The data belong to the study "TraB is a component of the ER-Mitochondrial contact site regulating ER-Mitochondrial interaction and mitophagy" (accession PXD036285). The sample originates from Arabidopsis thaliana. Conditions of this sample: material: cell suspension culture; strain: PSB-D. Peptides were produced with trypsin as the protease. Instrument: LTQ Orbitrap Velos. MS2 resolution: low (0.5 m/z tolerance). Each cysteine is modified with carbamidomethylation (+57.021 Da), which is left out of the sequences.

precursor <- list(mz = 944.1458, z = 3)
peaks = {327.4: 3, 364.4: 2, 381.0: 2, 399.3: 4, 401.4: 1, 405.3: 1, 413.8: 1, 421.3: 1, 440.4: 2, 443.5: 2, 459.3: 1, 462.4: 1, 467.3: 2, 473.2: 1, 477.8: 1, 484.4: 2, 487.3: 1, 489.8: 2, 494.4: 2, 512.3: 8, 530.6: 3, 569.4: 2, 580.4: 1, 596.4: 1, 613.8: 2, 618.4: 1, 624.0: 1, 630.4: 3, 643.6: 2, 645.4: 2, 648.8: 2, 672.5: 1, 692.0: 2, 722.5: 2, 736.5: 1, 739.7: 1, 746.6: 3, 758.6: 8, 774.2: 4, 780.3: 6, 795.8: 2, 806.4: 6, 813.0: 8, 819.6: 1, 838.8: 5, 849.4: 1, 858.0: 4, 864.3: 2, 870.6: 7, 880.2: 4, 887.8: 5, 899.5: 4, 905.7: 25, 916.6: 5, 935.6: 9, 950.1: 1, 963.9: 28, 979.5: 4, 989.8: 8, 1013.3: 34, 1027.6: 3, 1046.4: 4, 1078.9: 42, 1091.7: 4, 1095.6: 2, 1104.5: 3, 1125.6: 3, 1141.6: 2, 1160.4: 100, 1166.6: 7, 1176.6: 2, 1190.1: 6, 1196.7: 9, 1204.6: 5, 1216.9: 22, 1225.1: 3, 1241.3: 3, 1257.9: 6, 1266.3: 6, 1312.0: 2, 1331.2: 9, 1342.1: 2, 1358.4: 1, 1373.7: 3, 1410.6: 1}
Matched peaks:
m/z 692.0: y12++
m/z 870.6: y15++ +IDE
m/z 963.9: y17++ +DA
m/z 1013.3: y18++ +V
m/z 1078.9: y19++ +M
m/z 1160.4: y20++ +Y
m/z 1216.9: y21++ +L
m/z 1266.3: y22++ +V
m/z 399.3: b4
m/z 512.3: b5 +L
m/z 1091.7: b10
m/z 1204.6: b11 +I
m/z 905.7: y16++ or b8
Matches:
#1 GIEVLYMVDAIDEYAIGQLKEFEGK - fairly high
Theoretical neutral mass: 2829.4146 Da
Explained intensity: 57%
Bond coverage: 9 of 24
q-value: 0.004
Neutral mass: 2829.416 Da